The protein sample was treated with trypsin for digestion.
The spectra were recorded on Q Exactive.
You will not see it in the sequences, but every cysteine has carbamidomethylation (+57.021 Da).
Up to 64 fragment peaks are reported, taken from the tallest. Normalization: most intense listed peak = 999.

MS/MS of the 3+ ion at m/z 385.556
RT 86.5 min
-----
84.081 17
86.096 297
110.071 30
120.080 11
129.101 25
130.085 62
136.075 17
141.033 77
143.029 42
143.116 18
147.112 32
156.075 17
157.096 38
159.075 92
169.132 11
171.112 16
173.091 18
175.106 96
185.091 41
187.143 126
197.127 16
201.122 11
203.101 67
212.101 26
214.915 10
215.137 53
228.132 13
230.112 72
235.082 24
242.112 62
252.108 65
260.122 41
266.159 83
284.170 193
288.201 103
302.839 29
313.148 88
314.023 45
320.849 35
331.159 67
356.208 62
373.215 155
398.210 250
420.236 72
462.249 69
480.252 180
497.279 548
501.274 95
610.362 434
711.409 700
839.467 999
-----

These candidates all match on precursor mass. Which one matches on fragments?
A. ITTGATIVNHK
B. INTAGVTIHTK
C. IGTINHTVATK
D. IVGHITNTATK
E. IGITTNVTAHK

Choose A, ITTGATIVNHK. Looking at matched b and y ions, we get 10 for A, 2 for B, 2 for C, 1 for D and 3 for E.

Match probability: 99%
Peaks accounted for:
839.467	y8
711.409	y6
497.279	y4
610.362	y5
86.096	Imm-L/I
398.210	y3
284.170	y2
480.252	y4-NH3
187.143	a2
175.106	int. TT-CO
159.075	int. TG
266.159	y2-H2O
230.112	int. TGA
420.236	y8++
462.249	y9-NH3++
203.101	int. TT
331.159	int. TTGA
252.108	int. NH
242.112	int. TTG-H2O
356.208	y6++
130.085	y1-NH3
215.137	b2
260.122	int. TTG
185.091	int. TT-H2O
147.112	y1
110.071	Imm-H
212.101	int. TGA-H2O
129.101	y1-H2O
173.091	int. AT
84.081	Imm-K-NH3
197.127	b2-H2O